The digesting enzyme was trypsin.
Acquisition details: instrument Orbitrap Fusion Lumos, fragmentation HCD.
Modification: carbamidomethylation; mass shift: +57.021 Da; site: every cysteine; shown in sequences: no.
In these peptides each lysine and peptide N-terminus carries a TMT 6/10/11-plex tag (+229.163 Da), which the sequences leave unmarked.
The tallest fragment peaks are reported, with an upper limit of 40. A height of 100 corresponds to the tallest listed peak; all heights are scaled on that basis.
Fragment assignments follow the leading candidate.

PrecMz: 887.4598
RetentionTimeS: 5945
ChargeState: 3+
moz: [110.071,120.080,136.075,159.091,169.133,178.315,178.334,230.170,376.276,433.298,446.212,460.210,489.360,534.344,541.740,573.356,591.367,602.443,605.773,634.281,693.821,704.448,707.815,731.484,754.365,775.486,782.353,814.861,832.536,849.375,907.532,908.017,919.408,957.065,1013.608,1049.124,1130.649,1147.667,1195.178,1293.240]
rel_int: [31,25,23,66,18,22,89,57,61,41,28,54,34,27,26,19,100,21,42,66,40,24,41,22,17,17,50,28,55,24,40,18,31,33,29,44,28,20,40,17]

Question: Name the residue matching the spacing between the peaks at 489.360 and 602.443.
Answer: Gap 113.083: leucine or isoleucine (L/I), residue mass 113.084.

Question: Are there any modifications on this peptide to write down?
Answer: No, none.

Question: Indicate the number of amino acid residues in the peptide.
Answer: A total of 18 residues.

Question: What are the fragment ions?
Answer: 376.276 [y1]; 489.360 [y2]; 602.443 [y3]; 731.484 [y4]; 832.536 [y5]; 1147.667 [y8]; 782.353 [b4]; 919.408 [b5]; 460.210 [b5(2+)]; 541.740 [b6(2+)]; 605.773 [b7(2+)]; 634.281 [b8(2+)]; 707.815 [b9(2+)]; 814.861 [b11(2+)]; 1130.649 [y8-NH3]; 849.375 [b12-H2O(2+)]; 110.071 [imm H]; 120.080 [imm F]; 136.075 [imm Y]; 230.170 [intact tag]

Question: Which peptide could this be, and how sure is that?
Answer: MCNFHYQGFVDSITELLK - 99%

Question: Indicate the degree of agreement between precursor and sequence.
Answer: The theoretical m/z is 887.4587, which gives an error of +1.2 ppm.